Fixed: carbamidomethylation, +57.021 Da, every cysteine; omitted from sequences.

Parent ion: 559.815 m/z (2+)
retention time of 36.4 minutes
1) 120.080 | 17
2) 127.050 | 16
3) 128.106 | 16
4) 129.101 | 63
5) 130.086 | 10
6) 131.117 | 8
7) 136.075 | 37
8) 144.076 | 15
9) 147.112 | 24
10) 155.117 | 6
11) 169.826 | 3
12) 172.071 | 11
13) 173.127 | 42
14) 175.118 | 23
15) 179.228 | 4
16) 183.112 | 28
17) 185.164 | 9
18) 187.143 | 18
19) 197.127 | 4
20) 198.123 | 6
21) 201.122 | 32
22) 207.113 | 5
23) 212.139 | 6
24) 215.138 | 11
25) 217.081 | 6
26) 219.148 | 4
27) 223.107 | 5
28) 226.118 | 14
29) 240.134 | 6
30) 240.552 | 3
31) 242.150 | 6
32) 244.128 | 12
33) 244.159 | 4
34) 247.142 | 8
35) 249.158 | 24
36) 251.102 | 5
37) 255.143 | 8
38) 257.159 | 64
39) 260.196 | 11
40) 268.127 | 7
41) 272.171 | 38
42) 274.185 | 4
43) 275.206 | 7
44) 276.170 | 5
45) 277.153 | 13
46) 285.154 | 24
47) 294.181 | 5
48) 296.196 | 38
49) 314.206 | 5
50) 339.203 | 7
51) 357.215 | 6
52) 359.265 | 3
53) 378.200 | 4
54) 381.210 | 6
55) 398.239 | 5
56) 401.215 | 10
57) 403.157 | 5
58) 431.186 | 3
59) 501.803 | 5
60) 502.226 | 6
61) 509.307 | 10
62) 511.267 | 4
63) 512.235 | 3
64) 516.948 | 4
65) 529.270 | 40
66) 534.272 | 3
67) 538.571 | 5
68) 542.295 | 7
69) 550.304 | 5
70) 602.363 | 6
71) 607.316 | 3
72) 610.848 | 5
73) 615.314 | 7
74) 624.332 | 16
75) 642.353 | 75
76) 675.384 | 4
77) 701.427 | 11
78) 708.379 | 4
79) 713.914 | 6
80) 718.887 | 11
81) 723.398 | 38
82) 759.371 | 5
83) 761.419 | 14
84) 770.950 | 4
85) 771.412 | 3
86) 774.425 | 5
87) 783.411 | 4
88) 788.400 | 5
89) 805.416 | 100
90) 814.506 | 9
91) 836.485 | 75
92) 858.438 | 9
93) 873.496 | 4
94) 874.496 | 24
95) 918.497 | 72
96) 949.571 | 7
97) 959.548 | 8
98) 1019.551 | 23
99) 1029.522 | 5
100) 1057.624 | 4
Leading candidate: VTLYLQEPR
Assignment confidence: confident
Lower-ranked matches: none
Formula: C51H83N13O15
Monoisotopic mass: 1117.6132 Da
Bonds covered: 8 of 8
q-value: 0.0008
Peak labels: 136.08: immonium Y, 173.13: a2, 175.12: y1, 183.11: b2-H2O, 187.14: internal TL-CO, 197.13: internal TL-H2O, 201.12: b2, 215.14: internal TL, 242.15: internal LQ, 249.16: internal LY-CO, 255.14: y2-NH3, 272.17: y2, 277.15: internal LY, 296.20: b3-H2O, 314.21: b3, 378.20: internal TLY, 401.22: y3, 529.27: y4, 642.35: y5, 805.42: y6, 918.50: y7, 1019.55: y8

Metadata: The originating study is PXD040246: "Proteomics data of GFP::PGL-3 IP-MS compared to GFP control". Material from Caenorhabditis elegans was analysed. Experimental condition: material: embryos; treatment: heat stress (26 °C); extract: GFP-Trap immunoprecipitation. The proteins underwent trypsin digestion. Data were collected with HCD fragmentation on Orbitrap Exploris 480.